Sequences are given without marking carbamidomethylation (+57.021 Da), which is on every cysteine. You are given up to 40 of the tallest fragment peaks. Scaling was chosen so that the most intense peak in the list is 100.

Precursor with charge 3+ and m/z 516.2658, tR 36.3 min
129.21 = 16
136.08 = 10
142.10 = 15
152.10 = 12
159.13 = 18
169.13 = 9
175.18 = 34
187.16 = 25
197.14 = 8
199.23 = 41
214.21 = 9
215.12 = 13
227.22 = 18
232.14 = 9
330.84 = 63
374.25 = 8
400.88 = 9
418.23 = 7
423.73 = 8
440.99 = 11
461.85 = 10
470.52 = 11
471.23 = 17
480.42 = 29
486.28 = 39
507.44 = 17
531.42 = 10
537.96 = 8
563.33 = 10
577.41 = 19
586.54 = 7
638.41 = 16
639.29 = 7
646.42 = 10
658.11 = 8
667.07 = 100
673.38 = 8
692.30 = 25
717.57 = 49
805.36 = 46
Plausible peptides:
#1 LTGSNDLADLRTDR: confident, 99%
Mods: none
Chemical formula: C62H107N21O25
Monoisotopic mass: 1545.7747 Da
Mass error: +0.6 ppm
Explained intensity: 47%
Bond coverage: 8 of 13
Protein: Xylulose kinase (xylB, I7G1I7)
Location: 157-170
Neutral mass: 1545.776 Da
Peak annotations:
129.21 = 16 = unknown
136.08 = 10 = unknown
142.10 = 15 = unknown
152.10 = 12 = unknown
159.13 = 18 = unknown
169.13 = 9 = unknown
175.18 = 34 = y1
187.16 = 25 = a2
197.14 = 8 = b2-H2O
199.23 = 41 = unknown
214.21 = 9 = unknown
215.12 = 13 = b2
227.22 = 18 = unknown
232.14 = 9 = unknown
330.84 = 63 = y5²⁺
374.25 = 8 = y3-NH3
400.88 = 9 = unknown
418.23 = 7 = unknown
423.73 = 8 = y7²⁺
440.99 = 11 = unknown
461.85 = 10 = unknown
470.52 = 11 = unknown
471.23 = 17 = unknown
480.42 = 29 = y8²⁺
486.28 = 39 = unknown
507.44 = 17 = unknown
531.42 = 10 = unknown
537.96 = 8 = y9²⁺
563.33 = 10 = unknown
577.41 = 19 = unknown
586.54 = 7 = unknown
638.41 = 16 = y11²⁺
639.29 = 7 = unknown
646.42 = 10 = unknown
658.11 = 8 = y12-H2O²⁺
667.07 = 100 = y12²⁺
673.38 = 8 = unknown
692.30 = 25 = unknown
717.57 = 49 = y13²⁺
805.36 = 46 = unknown

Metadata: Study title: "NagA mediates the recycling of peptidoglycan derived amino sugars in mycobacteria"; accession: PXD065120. organism=Mycolicibacterium smegmatis. Recorded for this sample: material: whole cells; medium: Middlebrook 7H9; time: mid-exponential phase (OD600 0.8); genotype: wild type. The digesting enzyme was trypsin. The instrument was Orbitrap Fusion. Low-resolution MS/MS; allow 0.5 m/z on fragment masses.